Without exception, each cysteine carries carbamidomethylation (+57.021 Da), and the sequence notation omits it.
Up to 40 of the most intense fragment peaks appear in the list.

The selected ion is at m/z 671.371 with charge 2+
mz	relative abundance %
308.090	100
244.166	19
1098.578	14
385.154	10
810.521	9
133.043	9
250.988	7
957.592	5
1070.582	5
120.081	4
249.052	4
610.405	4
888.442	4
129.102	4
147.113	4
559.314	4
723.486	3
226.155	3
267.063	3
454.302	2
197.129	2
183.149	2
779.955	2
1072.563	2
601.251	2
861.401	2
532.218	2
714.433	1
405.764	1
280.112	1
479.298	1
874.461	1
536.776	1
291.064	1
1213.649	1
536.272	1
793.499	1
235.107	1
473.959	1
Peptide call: [-17.0265]-QICFSIRPLPK
Probability correct: 0.99
Mods: cyclisation to pyroglutamate on the N-terminus
Chemical formula: C62H100N16O15S
Bond coverage: 8 of 10
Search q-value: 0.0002
Measured neutral mass: 1340.727 Da
Residues whose order the peaks leave open: Q1-I2, P8-L9
Marked peaks:
120.081: F immonium
129.102: y1-H2O
133.043: C(cam) immonium
147.113: y1
197.129: a2
226.155: y2-H2O
244.166: y2
385.154: b3
405.764: y7²⁺
454.302: y4
479.298: y8²⁺
532.218: b4
559.314: y9²⁺
601.251: b5-H2O
610.405: y5
723.486: y6
793.499: y7-NH3
810.521: y7
888.442: b7
957.592: y8
1070.582: a9
1098.578: b9

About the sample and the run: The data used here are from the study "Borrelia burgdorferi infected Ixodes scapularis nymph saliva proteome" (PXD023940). Sample details: organism: Ixodes scapularis; material: saliva. Digestion: trypsin. Measurements were performed with Q Exactive as the instrument.